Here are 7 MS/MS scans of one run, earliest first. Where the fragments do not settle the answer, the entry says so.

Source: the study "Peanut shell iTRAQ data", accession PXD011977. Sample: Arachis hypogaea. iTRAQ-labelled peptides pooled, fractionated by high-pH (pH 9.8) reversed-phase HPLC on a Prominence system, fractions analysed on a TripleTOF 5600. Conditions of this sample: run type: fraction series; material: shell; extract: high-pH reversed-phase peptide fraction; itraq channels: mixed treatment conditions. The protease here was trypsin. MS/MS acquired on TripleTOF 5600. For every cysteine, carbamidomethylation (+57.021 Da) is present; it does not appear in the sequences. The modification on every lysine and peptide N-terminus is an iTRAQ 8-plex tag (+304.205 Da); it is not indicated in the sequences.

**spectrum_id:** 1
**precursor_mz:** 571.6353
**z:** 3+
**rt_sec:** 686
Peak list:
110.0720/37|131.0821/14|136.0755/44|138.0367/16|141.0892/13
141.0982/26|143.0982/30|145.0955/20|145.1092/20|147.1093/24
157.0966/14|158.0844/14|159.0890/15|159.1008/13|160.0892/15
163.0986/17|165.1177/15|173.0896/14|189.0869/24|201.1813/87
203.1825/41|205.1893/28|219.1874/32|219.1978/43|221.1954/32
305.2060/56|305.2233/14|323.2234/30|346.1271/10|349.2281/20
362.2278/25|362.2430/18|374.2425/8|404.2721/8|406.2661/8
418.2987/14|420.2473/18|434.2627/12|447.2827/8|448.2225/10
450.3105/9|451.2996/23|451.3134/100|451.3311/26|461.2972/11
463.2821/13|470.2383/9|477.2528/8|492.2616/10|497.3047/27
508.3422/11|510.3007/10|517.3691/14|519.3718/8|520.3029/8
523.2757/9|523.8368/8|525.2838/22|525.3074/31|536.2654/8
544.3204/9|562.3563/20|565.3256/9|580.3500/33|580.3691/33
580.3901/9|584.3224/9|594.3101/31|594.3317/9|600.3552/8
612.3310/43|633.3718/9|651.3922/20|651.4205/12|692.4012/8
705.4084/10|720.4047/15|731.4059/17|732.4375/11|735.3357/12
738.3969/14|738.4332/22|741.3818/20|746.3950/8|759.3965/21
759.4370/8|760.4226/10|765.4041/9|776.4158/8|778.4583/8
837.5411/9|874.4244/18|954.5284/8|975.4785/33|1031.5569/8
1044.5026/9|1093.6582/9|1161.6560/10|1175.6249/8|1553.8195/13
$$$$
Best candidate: GYSFN(deam)TSAEK
P(correct): 99%
Calculated mass: 1711.8878 Da | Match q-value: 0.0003 | Observed mass: 1711.884 Da
Peak annotations: y1 = 451.3134 | Imm-Y = 136.0755 | b3 = 612.3310 | y2 = 580.3691 | b6 = 975.4785 | b3-H2O = 594.3101 | b2 = 525.3074 | a2 = 497.3047 | b1 = 362.2278 | y4 = 738.4332 | b4 = 759.3965 | b4-H2O = 741.3818 | y3 = 651.3922 | y2-H2O = 562.3563 | y5++ = 420.2473 | b5 = 874.4244 | a4 = 731.4059 | b7-H2O = 1044.5026

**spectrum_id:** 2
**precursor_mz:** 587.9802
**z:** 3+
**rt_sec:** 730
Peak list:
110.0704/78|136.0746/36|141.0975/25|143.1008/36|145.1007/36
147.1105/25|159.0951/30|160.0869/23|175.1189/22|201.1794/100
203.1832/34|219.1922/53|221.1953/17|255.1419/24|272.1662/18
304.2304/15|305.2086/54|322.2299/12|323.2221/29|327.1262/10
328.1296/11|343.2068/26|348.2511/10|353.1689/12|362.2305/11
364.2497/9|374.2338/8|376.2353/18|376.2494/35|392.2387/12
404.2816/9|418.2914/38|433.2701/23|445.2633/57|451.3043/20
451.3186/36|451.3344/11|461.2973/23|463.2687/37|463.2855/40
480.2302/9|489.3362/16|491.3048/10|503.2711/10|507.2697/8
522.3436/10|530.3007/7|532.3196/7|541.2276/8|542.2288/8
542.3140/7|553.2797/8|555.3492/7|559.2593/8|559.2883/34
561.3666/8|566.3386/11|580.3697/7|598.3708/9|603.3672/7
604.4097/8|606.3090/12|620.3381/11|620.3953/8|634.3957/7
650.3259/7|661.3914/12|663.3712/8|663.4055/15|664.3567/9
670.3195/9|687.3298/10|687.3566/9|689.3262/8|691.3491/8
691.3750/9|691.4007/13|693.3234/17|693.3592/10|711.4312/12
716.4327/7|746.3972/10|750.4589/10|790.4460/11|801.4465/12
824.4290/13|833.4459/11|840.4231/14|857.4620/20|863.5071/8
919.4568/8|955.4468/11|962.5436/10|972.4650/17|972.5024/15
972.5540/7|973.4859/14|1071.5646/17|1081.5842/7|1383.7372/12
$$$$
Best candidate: ASPMVN(deam)GLQSEAPR
P(correct): 90%
Calculated mass: 1760.9034 Da | Taxon: Arachis hypogaea | Observed mass: 1760.919 Da
Peak annotations: b2-H2O = 445.2633 | b2 = 463.2855 | b1 = 376.2494 | y5 = 559.2883 | y3 = 343.2068 | y2-NH3 = 255.1419 | y1 = 175.1189 | y8 = 857.4620 | y9 = 972.4650 | y8-NH3 = 840.4231 | y9-NH3 = 955.4468 | b5 = 790.4460 | y6 = 687.3298 | a1 = 348.2511 | b4 = 691.3750 | y6-NH3 = 670.3195 | b3-H2O = 542.3140 | y12++ = 650.3259

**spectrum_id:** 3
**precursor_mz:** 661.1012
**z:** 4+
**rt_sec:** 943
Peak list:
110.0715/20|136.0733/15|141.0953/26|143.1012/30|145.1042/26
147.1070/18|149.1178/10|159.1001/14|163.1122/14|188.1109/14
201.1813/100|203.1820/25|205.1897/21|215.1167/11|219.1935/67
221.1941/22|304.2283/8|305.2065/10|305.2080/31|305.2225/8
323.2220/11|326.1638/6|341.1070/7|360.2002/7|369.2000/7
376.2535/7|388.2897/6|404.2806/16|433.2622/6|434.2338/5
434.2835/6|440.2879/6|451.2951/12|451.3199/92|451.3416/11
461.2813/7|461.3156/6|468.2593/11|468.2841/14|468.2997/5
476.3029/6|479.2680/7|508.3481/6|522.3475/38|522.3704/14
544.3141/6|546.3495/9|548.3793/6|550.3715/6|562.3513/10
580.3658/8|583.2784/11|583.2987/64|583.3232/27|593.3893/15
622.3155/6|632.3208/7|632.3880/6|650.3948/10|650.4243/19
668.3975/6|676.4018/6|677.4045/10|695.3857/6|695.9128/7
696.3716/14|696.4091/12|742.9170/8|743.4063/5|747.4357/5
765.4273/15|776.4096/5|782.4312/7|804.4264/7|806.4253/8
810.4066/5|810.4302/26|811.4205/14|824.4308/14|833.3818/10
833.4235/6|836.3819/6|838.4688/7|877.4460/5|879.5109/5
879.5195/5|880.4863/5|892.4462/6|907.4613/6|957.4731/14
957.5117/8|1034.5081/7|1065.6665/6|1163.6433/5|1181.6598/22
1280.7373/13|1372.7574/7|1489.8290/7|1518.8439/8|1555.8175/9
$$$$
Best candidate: YDLNFKEENN(deam)N(deam)GAAK
P(correct): 45%
Lower-ranked matches: YDLNFKEEN(deam)NN(deam)GAAK (30%); YDLNFKEENNN(deam)GAAK at M+1 (10%)
Observed mass: 2640.376 Da
Peak annotations (best match): y1 = 451.3199 | b2 = 583.2987 | y2 = 522.3475 | b4 = 810.4302 | y4 = 650.4243 | y5 = 765.4273 | Imm-Y = 136.0733 | y3 = 593.3893 | b8++ = 824.4308 | b1 = 468.2841 | b7 = 1518.8439 | b5 = 957.5117 | b6-NH3 = 1372.7574 | a4 = 782.4312 | a1 = 440.2879 | a3 = 668.3975 | y1-NH3 = 434.2835

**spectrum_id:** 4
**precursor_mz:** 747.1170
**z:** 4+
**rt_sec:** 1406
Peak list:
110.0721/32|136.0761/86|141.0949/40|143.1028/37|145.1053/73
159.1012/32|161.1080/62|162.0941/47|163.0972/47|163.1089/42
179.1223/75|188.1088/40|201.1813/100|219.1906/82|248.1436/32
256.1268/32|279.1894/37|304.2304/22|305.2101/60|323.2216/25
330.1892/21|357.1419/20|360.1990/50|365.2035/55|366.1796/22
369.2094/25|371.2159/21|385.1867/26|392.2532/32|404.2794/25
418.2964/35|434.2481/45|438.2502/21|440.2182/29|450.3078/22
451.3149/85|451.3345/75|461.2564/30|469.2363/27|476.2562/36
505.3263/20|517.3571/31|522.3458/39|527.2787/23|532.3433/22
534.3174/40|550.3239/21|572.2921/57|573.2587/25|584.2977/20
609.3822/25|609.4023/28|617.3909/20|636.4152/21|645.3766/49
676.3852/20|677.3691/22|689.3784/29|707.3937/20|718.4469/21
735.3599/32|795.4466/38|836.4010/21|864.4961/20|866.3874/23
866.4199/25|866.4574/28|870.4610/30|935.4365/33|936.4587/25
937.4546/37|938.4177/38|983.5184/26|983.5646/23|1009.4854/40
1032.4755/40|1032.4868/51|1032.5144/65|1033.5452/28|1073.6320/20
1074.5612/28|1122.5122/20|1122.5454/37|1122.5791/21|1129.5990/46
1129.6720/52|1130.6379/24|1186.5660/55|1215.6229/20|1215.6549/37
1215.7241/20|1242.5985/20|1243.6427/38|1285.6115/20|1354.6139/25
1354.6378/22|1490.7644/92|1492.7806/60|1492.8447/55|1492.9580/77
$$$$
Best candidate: SSASNDAQGYSLGAEPLPGSDSIEATR at M+1
P(correct): 85%
Calculated mass: 2983.4314 Da | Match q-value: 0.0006 | Observed mass: 2984.439 Da (M+1 peak)
Peak annotations: Imm-Y = 136.0761 | y10 = 1032.4868 | b7 = 937.4546 | b9 = 1122.5454 | y9 = 935.4365 | b6 = 866.4199 | b11-H2O = 1354.6139 | y13-NH3 = 1354.6378 | b3 = 550.3239 | b10 = 1285.6115

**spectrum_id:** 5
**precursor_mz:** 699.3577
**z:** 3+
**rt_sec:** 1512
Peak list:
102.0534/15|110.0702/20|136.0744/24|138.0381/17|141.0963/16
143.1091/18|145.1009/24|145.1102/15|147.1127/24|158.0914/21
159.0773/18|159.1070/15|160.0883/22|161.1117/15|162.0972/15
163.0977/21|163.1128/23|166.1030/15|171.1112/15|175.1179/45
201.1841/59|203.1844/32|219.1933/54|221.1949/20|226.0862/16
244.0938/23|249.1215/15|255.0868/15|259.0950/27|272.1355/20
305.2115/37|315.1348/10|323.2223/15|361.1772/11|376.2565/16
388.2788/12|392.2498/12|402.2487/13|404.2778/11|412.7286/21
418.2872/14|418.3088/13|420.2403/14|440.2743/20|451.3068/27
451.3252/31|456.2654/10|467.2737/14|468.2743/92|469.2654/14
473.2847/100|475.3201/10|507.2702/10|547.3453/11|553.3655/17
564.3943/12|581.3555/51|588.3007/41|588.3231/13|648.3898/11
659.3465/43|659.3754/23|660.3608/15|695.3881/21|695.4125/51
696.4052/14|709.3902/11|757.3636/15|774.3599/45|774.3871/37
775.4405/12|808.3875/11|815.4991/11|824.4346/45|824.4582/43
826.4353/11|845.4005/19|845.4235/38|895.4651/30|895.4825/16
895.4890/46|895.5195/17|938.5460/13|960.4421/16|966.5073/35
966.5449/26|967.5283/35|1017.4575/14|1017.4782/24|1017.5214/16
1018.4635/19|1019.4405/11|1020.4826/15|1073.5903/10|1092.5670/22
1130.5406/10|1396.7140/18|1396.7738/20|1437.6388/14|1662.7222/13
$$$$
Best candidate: YLNEAALGDAN(deam)ADAINR
P(correct): 99%
Calculated mass: 2095.0489 Da | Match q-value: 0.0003 | Taxon: Arachis hypogaea | Observed mass: 2095.051 Da
Peak annotations: y4 = 473.2847 | b1 = 468.2743 | b3 = 695.4125 | b2 = 581.3555 | y1 = 175.1179 | b4 = 824.4346 | y6 = 659.3465 | y5 = 588.3007 | y7 = 774.3871 | whole tag = 305.2115 | b6 = 966.5073 | Imm-Y = 136.0744 | internal GDA = 244.0938 | y1-NH3 = 158.0914 | a1 = 440.2743 | y2-NH3 = 272.1355 | y8 = 845.4005 | a2 = 553.3655 | y9 = 960.4421 | b5 = 895.4825 | Imm-E = 102.0534 | y10 = 1017.4575 | y3 = 402.2487 | y4-NH3 = 456.2654 | y11 = 1130.5406

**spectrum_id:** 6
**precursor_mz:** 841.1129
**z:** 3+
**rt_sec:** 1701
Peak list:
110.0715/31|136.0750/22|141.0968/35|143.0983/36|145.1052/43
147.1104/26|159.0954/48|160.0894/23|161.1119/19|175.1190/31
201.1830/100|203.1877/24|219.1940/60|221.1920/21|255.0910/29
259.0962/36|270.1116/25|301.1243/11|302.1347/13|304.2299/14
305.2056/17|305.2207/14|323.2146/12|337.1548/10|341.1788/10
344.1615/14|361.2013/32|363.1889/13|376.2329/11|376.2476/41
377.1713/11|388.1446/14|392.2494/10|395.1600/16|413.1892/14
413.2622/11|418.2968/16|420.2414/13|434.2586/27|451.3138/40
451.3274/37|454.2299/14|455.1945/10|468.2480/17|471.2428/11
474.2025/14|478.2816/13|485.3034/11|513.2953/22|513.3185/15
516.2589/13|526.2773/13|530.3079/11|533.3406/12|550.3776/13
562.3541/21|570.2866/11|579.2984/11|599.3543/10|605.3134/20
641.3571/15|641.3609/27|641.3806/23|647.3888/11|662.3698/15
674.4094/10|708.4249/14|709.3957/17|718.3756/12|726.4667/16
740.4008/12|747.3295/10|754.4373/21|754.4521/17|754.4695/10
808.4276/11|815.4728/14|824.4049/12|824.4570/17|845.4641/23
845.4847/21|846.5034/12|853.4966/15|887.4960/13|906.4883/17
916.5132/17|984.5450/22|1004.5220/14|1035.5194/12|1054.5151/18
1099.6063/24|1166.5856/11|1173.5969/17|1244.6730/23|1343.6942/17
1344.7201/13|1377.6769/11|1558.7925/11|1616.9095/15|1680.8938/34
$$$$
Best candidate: AHQLVMDGFNWAHEQK at M+2
P(correct): 98%
Calculated mass: 2518.3001 Da | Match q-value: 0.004 | Observed mass: 2520.317 Da (M+2 peak)
Peak annotations: b1 = 376.2476 | y1 = 451.3138 | Imm-H = 110.0715 | b3 = 641.3609 | b7 = 1099.6063 | b6 = 984.5450 | y4 = 845.4847 | y2-NH3 = 562.3541 | b4 = 754.4521 | y5 = 916.5132 | b2 = 513.3185 | y3 = 708.4249 | b8-NH3++ = 570.2866

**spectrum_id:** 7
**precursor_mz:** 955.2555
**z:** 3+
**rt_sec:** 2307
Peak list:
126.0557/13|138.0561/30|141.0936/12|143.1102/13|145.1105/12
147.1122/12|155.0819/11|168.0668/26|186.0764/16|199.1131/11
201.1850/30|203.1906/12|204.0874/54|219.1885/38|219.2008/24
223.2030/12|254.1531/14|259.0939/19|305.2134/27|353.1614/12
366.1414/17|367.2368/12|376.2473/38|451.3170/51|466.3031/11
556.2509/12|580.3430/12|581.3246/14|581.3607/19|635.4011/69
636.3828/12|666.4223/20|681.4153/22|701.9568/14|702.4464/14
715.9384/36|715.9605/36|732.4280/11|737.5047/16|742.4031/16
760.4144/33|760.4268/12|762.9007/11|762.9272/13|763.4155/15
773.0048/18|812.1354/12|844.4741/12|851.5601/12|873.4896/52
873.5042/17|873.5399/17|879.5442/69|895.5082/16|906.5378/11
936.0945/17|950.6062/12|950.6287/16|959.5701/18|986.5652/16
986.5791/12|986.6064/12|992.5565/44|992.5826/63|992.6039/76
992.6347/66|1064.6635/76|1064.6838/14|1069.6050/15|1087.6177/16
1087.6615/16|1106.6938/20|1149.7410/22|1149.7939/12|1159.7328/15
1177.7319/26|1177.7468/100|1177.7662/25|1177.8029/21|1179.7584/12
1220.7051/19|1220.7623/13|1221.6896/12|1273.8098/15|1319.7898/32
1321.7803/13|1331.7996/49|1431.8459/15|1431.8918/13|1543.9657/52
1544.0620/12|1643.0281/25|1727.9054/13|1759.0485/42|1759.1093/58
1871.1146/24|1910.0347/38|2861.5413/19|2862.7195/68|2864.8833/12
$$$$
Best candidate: KNVNLPGVIVDLPTLTEK at M+1
P(correct): 99%
Calculated mass: 2861.7358 Da | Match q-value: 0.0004 | Taxon: Arachis hypogaea | Observed mass: 2862.745 Da (M+1 peak)
Peak annotations: b5 = 1177.7468 | b4 = 1064.6635 | b11++ = 879.5442 | y6 = 992.5826 | b9 = 1543.9657 | y1 = 451.3170 | b7 = 1331.7996 | b8++ = 715.9605 | y9 = 1319.7898 | whole tag = 305.2134 | b10 = 1643.0281 | y3 = 681.4153 | b7++ = 666.4223 | y8 = 1220.7051 | b12++ = 936.0945 | b1 = 737.5047 | y7-H2O = 1087.6615 | b3 = 950.6287 | b5-H2O = 1159.7328 | internal LPGV = 367.2368 | b2 = 851.5601 | internal PGVIV = 466.3031